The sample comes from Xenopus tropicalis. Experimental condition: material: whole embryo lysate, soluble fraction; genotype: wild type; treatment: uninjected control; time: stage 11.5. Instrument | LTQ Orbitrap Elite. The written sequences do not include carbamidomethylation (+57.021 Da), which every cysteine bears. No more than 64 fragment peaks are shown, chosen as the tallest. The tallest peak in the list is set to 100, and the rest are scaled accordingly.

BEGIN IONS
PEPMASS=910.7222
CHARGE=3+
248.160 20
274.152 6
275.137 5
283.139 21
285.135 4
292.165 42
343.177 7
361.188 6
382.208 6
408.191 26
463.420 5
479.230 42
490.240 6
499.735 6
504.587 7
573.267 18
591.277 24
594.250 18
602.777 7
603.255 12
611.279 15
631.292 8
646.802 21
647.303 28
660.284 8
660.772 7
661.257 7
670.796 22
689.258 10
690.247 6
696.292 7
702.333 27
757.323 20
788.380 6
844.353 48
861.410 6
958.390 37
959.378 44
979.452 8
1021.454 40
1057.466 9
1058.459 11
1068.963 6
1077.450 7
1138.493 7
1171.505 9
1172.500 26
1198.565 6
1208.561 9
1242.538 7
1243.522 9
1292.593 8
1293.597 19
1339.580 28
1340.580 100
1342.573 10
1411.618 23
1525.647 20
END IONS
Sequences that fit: {"KYS(ph)TEPGPHQNAPAN(deam)VNSYDACTK": "likely", "KYS(ph)TEPGPHQNAPANVN(deam)SYDACTK": "unlikely", "KYST(ph)EPGPHQNAPAN(deam)VNSYDACTK": "unlikely"}
Assignments (best match):
  248.160 y2
  408.191 y3
  479.230 y4
  594.250 y5
  757.323 y6
  844.353 y7
  958.390 y8
  1057.466 y9
  1172.500 y10
  1243.522 y11
  1340.580 y12
  670.796 y12++
  1411.618 y13
  1525.647 y14
  1021.454 y19++
  292.165 b2
  689.258 b5
  1077.450 b9
  603.255 b10++
  660.284 b11++
  1068.963 b19++
  274.152 b2-H2O
  275.137 b2-NH3
  361.188 b3-H3PO4
  591.277 b5-H3PO4
  979.452 b9-H3PO4
  490.240 b9-H3PO4++
  611.279 b11-H3PO4++
  1292.593 b12-H3PO4
  646.802 b12-H3PO4++
  788.380 b15-H3PO4++
  661.257 a5
  283.139 internal-NAP
  631.292 internal-PGPHQN
  647.303 b12-H3PO4++ M+1
  959.378 y8 M+1
  1058.459 y9 M+1